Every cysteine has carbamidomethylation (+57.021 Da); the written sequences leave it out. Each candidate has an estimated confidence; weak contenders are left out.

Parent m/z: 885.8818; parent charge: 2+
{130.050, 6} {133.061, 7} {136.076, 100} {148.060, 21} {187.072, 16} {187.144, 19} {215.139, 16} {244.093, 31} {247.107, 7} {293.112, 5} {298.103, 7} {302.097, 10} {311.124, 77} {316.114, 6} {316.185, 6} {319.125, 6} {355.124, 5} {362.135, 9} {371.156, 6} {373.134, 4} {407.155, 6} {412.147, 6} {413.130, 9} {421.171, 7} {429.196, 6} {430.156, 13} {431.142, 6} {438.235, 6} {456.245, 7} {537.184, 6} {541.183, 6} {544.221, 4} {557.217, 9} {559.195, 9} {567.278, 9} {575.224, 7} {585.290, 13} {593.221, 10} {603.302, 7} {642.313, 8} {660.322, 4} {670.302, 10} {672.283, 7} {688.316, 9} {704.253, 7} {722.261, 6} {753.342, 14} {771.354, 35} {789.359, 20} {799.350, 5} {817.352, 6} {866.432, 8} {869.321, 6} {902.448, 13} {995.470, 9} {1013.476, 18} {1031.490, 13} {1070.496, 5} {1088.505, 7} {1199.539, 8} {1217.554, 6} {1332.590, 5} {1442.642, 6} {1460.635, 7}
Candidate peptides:
* TLTGTEGEIEGEDQYE (0.99)
Modifications: none
Elemental formula: C73H111N17O34
Monoisotopic mass: 1769.7479 Da
Precursor mass error: +0.6 ppm
Bonds covered: 12 of 15
Termini: one end was not made by the enzyme
Peak identities:
  130.05 y1-H2O
  136.08 imm Y
  148.06 y1
  187.07 int EG
  187.14 a2
  215.14 b2
  244.09 int DQ
  293.11 y2-H2O
  298.10 int EGE-H2O
  302.10 int GED
  311.12 y2
  316.11 int EGE
  316.19 b3
  355.12 int EDQ-H2O
  373.13 int EDQ
  407.16 int DQY
  421.17 y3-H2O
  429.20 int EGEI
  430.16 int GEDQ
  431.14 int EGED
  456.25 b5-H2O
  537.18 y4-NH3
  585.29 b6-H2O
  603.30 b6
  642.31 b7-H2O
  660.32 b7
  722.26 y6-H2O
  771.35 b8-H2O
  789.36 b8
  869.32 y7
  902.45 b9
  1013.48 b10-H2O
  1031.49 b10
  1070.50 b11-H2O
  1088.51 b11
  1199.54 b12-H2O
  1217.55 b12
  1332.59 b13
  1442.64 b14-H2O
  1460.64 b14

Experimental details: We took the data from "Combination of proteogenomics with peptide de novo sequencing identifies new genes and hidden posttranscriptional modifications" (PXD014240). The material is from Sordaria macrospora. Experimental condition: strain: R19027 (wild type); genotype: wild type; genome: PRJNA391581; material: mycelium; time: 7 days; medium: BMM liquid medium; method: trypsin digestion, pH 8. Peptides were generated by digestion with trypsin.